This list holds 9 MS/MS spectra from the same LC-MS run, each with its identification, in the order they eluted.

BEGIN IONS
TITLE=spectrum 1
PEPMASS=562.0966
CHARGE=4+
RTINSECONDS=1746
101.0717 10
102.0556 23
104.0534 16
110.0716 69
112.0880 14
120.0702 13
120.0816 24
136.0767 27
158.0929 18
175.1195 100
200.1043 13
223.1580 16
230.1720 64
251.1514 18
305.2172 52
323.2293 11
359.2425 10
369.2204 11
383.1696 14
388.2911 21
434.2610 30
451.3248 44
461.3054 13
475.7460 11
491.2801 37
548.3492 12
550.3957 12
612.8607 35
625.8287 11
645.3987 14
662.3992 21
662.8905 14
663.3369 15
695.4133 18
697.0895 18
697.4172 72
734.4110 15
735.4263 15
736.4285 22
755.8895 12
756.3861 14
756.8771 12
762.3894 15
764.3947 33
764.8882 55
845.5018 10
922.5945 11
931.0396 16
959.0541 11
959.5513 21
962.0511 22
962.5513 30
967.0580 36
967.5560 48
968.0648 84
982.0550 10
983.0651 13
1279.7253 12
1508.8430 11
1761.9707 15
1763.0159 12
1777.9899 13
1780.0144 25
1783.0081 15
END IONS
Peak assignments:
175.1195	y1 +R
922.5945	y5
1279.7253	y8 +EEV
1508.8430	y10 +TQ
612.8607	b5++
662.3992	b6++ +V
158.0929	y1-NH3
101.0717	Q immonium
102.0556	E immonium
104.0534	M immonium
112.0880	R-NH3 immonium
305.2172	tag ion
Call: (+304.21)-K(+304.21)TQEEVMALK(+304.21)R [90%]

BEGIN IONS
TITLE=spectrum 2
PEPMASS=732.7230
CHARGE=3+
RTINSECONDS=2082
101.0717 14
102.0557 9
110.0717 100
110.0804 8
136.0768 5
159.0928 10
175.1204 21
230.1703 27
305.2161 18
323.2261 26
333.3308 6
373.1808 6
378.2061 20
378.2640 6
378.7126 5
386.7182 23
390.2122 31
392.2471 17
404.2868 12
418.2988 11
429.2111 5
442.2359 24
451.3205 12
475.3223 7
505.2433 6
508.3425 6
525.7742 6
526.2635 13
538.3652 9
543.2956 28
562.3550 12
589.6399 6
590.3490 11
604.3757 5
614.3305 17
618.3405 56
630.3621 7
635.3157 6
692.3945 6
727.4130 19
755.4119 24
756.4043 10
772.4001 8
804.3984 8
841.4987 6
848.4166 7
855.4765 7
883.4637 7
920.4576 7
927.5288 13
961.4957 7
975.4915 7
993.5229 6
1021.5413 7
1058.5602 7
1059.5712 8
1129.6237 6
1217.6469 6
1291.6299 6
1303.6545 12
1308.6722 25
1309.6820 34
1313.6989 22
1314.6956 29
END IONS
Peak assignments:
175.1204	y1 +R
543.2956	y5
614.3305	y6 +A
727.4130	y7 +L
927.5288	y9 +SL
1058.5602	y10 +M
1129.6237	y11 +A
1313.6989	y13 +PS
392.2471	b1 +(+304.21)-S
618.3405	b3 +PE
755.4119	b4 +H
378.2061	b4++
883.4637	b5 +Q
442.2359	b5++
635.3157	b9++
429.2111	y4-NH3
526.2635	y5-NH3
525.7742	b7-NH3++
590.3490	a3
101.0717	Q immonium
102.0557	E immonium
110.0717	H immonium
305.2161	tag ion
1059.5712	y10 isotope
1314.6956	y13 isotope
Call: (+304.21)-SPEHQPSAMSLLAPPSSR [99%]

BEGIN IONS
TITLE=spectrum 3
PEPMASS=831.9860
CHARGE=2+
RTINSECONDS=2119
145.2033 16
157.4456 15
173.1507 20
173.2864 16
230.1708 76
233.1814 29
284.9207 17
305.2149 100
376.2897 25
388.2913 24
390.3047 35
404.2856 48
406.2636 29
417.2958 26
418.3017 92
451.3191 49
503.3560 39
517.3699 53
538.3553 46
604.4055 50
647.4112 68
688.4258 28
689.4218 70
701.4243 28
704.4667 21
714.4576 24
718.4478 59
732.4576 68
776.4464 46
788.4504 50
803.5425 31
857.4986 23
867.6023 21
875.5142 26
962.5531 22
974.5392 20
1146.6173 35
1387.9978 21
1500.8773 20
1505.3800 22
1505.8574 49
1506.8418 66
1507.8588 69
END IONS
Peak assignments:
451.3191	y1 +K(+304.21)
538.3553	y2 +S
701.4243	y3 +Y
788.4504	y4 +S
974.5392	y6 +SV
1146.6173	y8 +GD
418.3017	b1 +(+304.21)-L
517.3699	b2 +V
689.4218	b4 +GD
776.4464	b5 +S
875.5142	b6 +V
962.5531	b7 +S
857.4986	b6-H2O
390.3047	a1
305.2149	tag ion
Call: (+304.21)-LVGDSVSYSK(+304.21) [99%]

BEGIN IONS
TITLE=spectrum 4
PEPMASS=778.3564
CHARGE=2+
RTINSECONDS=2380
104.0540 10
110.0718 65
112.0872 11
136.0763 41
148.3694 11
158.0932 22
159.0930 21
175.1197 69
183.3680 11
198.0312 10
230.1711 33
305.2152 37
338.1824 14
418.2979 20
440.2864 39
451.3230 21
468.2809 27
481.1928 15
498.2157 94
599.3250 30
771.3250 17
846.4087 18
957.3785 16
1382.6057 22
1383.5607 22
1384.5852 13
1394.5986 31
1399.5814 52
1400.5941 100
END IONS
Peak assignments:
175.1197	y1 +R
338.1824	y2 +Y
498.2157	y3 +C(+57.02)
957.3785	y7
468.2809	b1 +(+304.21)-Y
599.3250	b2 +M
158.0932	y1-NH3
481.1928	y3-NH3
440.2864	a1
104.0540	M immonium
112.0872	R-NH3 immonium
136.0763	Y immonium
159.0930	W immonium
305.2152	tag ion
Call: (+304.21)-YMWGTDC(+57.02)YR [99%]

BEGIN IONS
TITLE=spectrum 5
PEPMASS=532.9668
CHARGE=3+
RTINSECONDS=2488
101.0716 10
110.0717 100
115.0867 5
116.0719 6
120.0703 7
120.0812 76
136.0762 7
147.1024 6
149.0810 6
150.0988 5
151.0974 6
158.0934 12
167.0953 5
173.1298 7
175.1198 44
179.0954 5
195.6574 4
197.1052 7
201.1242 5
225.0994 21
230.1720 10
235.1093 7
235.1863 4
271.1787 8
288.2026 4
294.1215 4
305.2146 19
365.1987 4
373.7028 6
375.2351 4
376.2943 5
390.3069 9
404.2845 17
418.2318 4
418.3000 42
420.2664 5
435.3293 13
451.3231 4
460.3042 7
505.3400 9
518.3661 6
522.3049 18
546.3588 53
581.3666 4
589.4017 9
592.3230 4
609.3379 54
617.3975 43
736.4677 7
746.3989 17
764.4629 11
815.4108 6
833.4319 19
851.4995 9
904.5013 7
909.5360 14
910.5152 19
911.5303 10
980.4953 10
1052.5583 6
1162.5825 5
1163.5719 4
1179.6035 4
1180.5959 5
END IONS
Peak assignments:
175.1198	y1 +R
288.2026	y2 +I
375.2351	y3 +S
522.3049	y4 +F
609.3379	y5 +S
746.3989	y6 +H
373.7028	y6++
833.4319	y7 +S
980.4953	y8 +F
1179.6035	y10 +QA
418.3000	b1 +(+304.21)-L
546.3588	b2 +Q
617.3975	b3 +A
764.4629	b4 +F
851.4995	b5 +S
158.0934	y1-NH3
271.1787	y2-NH3
815.4108	y7-H2O
1162.5825	y10-NH3
390.3069	a1
518.3661	a2
589.4017	a3
736.4677	a4
173.1298	int. SI-CO
197.1052	int. SH-CO
201.1242	int. SI
225.0994	int. SH
235.1093	int. FS
101.0716	Q immonium
110.0717	H immonium
120.0812	F immonium
305.2146	tag ion
Call: (+304.21)-LQAFSHSFSIR [99%]

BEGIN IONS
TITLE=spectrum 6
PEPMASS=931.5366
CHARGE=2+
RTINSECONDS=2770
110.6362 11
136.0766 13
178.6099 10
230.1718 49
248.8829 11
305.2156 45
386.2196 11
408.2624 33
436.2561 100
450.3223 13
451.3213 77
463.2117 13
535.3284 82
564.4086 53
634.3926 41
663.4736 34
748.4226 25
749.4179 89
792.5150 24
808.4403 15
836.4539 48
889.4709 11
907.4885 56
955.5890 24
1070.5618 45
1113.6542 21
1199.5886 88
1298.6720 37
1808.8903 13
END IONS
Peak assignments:
451.3213	y1 +K(+304.21)
564.4086	y2 +I
663.4736	y3 +V
792.5150	y4 +E
955.5890	y5 +Y
1113.6542	y7 +SA
436.2561	b1 +(+304.21)-M
535.3284	b2 +V
634.3926	b3 +V
749.4179	b4 +D
836.4539	b5 +S
907.4885	b6 +A
1070.5618	b7 +Y
1199.5886	b8 +E
1298.6720	b9 +V
889.4709	b6-H2O
408.2624	a1
136.0766	Y immonium
305.2156	tag ion
Call: (+304.21)-MVVDSAYEVIK(+304.21) [99%]

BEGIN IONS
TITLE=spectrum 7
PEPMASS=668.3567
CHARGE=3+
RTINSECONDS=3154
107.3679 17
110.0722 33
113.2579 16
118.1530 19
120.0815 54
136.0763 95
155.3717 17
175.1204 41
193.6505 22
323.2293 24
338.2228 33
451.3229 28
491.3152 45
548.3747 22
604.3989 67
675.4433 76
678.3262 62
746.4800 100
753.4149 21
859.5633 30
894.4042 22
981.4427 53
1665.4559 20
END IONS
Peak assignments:
175.1204	y1 +R
678.3262	y6
894.4042	y8 +SE
981.4427	y9 +S
491.3152	b2 +(+304.21)-SV
604.3989	b3 +L
675.4433	b4 +A
746.4800	b5 +A
859.5633	b6 +L
136.0763	Y immonium
Call: (+304.21)-SVLAALYSSEGSVMER [99%]

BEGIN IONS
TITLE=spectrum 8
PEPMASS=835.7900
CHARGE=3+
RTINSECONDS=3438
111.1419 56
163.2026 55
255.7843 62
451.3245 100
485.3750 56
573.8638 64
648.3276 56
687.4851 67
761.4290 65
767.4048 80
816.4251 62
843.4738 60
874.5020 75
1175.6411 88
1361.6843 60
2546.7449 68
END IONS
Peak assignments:
648.3276	y6
761.4290	y7 +L
874.5020	y8 +I
1175.6411	y11 +SDV
1361.6843	y12 +W
816.4251	b8++
Call: (+304.21)-EK(+304.21)YDWSDVILEVTSGR [90%]

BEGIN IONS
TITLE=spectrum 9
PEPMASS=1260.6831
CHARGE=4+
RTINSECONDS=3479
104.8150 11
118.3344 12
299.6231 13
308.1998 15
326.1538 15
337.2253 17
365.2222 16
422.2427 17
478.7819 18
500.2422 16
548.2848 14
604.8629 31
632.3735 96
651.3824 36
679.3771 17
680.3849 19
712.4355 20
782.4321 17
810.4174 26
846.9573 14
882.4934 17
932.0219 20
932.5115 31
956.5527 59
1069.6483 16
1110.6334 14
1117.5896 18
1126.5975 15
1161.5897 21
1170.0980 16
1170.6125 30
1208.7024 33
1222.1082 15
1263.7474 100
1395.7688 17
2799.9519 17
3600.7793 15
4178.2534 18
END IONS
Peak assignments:
712.4355	y3 +FNK(+304.21)
956.5527	y5 +PF
478.7819	y5++
1069.6483	y6 +L
1263.7474	y8 +PP
632.3735	y8++
1208.7024	b5
604.8629	b5++
782.4321	b8++ +PEE
846.9573	b9++ +E
932.0219	b11++ +AV
1126.5975	b15++
1170.0980	b16++ +S
1117.5896	b15-H2O++
1161.5897	b16-NH3++
308.1998	int. PPL
422.2427	int. PGPLG
Call: (+304.21)-SQQQK(+304.21)PEEEAVSSSQSPTATEIPGPLGSGLM(+15.99)PPLPFFNK(+304.21) [90%]

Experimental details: The sample was obtained from Mus musculus. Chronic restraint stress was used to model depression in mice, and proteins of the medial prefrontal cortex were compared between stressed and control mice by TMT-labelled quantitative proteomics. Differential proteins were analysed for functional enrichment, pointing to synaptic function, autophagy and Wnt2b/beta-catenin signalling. Sample details: material: medial prefrontal cortex. The proteins were cleaved with trypsin. Instrument: Orbitrap Fusion Lumos.